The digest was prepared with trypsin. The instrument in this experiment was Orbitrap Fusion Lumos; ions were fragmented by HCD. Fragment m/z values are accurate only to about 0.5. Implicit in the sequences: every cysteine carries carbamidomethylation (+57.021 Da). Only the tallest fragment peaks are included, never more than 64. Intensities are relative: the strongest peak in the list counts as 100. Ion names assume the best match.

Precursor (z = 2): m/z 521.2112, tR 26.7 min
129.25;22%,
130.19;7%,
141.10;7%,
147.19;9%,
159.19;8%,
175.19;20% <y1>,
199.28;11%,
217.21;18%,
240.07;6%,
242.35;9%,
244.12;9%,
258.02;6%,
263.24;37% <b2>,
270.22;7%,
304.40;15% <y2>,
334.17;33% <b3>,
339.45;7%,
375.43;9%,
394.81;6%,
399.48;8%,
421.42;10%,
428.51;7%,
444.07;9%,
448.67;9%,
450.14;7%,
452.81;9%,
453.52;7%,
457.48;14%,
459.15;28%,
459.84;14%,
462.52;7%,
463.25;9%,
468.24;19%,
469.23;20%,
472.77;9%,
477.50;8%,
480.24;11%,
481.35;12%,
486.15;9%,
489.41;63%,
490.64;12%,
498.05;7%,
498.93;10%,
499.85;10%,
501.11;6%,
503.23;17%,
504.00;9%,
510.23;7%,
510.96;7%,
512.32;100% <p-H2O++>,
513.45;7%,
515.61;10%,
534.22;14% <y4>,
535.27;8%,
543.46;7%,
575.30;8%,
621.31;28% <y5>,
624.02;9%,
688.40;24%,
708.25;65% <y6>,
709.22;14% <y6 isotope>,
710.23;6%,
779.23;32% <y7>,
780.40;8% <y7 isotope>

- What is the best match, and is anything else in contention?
  1) M[Oxidation]DASSTEER (confident, 99%)

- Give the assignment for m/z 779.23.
  The identity of the m/z 779.23 peak is y7: the last 7 residues (ASSTEER), charge 1+.

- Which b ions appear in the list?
  b2 and b3.